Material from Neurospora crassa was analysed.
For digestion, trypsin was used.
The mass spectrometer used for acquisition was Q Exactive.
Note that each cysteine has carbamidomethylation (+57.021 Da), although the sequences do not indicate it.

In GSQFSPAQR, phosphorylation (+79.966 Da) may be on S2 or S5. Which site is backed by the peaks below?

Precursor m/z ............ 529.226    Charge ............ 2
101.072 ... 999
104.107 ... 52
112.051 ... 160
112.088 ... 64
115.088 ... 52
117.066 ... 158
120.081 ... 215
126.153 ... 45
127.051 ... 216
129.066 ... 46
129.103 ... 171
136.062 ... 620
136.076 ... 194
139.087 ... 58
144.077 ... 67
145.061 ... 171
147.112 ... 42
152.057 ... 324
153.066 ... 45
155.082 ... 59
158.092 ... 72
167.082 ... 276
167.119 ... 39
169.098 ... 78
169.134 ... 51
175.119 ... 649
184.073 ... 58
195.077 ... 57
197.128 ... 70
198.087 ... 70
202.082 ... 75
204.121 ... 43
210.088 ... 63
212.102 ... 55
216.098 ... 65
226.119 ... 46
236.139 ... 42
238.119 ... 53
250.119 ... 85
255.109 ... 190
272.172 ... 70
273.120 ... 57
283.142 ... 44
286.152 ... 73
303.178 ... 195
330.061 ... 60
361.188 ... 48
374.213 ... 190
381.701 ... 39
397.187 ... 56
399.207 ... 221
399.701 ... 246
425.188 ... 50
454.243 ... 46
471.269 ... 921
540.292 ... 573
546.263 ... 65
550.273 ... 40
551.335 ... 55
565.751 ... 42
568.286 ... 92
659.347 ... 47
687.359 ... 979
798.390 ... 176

Fits S5, not S2: b_2 at 145.061 and b_3 at 273.120. The residue carrying it is S5: GSQFS[Phospho]PAQR.

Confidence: 99%
Fragment matches: Q immonium = 101.072, R-NH3 immonium = 112.088, a_2 = 117.066, F immonium = 120.081, b_2-H2O = 127.051, b_2 = 145.061, y_1-NH3 = 158.092, int. PA = 169.098, y_1 = 175.119, int. SQ-H2O = 198.087, int. SQ = 216.098, y_4²⁺ = 236.139, b_3-H2O = 255.109, b_3 = 273.120, y_2-NH3 = 286.152, y_2 = 303.178, y_3 = 374.213, y_4-NH3 = 454.243, y_4 = 471.269, y_5-H3PO4 = 540.292, y_6-H3PO4 = 687.359